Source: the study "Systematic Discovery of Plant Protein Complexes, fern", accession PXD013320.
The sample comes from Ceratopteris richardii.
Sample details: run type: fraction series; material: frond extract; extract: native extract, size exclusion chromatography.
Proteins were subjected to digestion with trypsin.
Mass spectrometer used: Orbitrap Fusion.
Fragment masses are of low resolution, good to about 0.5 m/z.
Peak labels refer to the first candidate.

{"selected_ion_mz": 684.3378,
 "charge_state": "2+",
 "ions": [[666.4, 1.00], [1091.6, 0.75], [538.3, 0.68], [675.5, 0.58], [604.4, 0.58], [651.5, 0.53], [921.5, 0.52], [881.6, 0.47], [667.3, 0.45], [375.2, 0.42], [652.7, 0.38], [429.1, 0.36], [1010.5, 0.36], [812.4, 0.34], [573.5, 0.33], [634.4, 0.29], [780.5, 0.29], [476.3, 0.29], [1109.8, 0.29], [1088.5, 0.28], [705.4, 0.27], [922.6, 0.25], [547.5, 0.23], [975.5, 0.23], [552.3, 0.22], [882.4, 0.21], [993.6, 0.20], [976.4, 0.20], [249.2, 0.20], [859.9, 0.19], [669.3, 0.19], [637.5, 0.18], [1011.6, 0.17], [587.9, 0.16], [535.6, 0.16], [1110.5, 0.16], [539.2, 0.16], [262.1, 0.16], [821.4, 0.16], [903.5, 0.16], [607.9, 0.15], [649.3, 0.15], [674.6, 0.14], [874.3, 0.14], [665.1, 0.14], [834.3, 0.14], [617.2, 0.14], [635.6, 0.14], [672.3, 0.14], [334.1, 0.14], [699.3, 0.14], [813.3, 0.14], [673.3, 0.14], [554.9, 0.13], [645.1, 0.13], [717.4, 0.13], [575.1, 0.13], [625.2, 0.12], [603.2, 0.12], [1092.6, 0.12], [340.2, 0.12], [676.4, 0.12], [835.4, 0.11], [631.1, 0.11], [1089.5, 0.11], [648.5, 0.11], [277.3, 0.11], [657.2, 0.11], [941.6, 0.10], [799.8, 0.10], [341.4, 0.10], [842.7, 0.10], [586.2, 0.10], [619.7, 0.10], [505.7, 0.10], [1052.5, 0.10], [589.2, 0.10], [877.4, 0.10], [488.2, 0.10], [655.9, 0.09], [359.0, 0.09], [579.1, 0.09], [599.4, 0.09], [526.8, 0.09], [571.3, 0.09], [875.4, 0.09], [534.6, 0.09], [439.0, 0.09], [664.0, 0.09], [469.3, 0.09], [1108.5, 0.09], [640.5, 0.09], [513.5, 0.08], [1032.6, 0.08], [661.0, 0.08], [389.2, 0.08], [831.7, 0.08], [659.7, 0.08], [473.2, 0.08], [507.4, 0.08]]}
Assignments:
y2 262.1
y3 375.2
y4 538.3
y5 651.5
y6 780.5
y7 881.6
y8 1010.5
b6 717.4
y5-NH3 634.4
b3-H2O 340.2
b4-H2O 469.3
b6-H2O 699.3
b7-H2O 812.4
b8-H2O 975.5
b8 or y8-NH3 993.6
p-H2O++ 675.5
y4 isotope 539.2
b7-H2O isotope 813.3
y7 isotope 882.4
y8 isotope 1011.6
Likeliest peptide: EEVETELYISR
How sure: almost certain, 99%
Alternatives: none found
Modified residues: none
Monoisotopic mass: 1366.6616 Da
Mass error: -0.4 ppm
Bonds covered: 7 of 10
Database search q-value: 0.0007
Source protein: glutamate synthase (ferredoxin) (KP509_38G027700, A0A8T2Q2J3)
Position in protein: 240-250
Observed mass: 1366.661 Da
Residues whose order the peaks leave open: E1-V3, S10-R11